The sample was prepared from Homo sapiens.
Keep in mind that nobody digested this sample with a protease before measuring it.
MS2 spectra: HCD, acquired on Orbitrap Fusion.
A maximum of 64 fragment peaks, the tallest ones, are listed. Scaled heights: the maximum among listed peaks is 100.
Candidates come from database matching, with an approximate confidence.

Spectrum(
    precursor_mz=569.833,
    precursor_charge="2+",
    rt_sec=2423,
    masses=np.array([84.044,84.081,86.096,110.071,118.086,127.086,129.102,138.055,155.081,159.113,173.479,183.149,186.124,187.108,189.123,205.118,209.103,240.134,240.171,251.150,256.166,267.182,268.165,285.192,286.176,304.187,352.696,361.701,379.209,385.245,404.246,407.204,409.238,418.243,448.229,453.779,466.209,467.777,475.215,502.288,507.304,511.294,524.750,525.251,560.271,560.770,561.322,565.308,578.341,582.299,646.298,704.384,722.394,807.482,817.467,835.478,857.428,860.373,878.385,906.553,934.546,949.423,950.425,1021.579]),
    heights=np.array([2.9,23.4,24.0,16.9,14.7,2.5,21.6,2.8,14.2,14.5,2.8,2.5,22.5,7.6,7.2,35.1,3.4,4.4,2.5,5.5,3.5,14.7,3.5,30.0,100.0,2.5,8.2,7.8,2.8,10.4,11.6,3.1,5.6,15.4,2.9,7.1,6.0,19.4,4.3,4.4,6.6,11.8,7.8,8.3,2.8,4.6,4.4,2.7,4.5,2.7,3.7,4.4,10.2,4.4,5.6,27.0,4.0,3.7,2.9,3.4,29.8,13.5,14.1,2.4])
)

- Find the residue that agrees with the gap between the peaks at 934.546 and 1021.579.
  The match is serine (S): gap 87.033, residue mass 87.032.

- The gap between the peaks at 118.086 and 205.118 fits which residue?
  Measured gap 87.032 versus residue mass 87.032: a match to serine (S).

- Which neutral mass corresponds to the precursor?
  With 1.00728 as the proton mass, (m/z − 1.00728) × 2 = 1137.651 Da.

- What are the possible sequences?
  KQLHAGSLVSV
Confidence: very strong

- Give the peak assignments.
  84.044 is imm Q-NH3, 84.081 is imm K-NH3, 86.096 is imm L/I, 110.071 is imm H, 118.086 is y_1, 187.108 is y_2-H2O, 205.118 is y_2, 209.103 is internal HA, 240.134 is b_2-NH3, 251.150 is internal LH, 286.176 is y_3-H2O, 304.187 is y_3, 352.696 is b_7-H2O++, 361.701 is b_7++, 379.209 is internal QLH, 409.238 is b_8-H2O++, 418.243 is b_8++, 467.777 is b_9++, 502.288 is b_10-H2O++, 507.304 is b_4, 511.294 is b_10++, 561.322 is y_6, 578.341 is b_5, 704.384 is b_7-H2O, 722.394 is b_7, 807.482 is a_8, 817.467 is b_8-H2O, 835.478 is b_8, 906.553 is a_9, 934.546 is b_9, 1021.579 is b_10

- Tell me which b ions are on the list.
  b4, b5, b7, b8, b9 and b10.

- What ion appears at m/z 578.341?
  At m/z 578.341 the ion is b_5, which denotes the first 5 residues (KQLHA), charge 1+.

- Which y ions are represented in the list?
  y1, y2, y3 and y6.

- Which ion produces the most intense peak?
  The peak at m/z 286.176 belongs to y_3-H2O, i.e. the last 3 residues (VSV), charge 1+ after loss of water.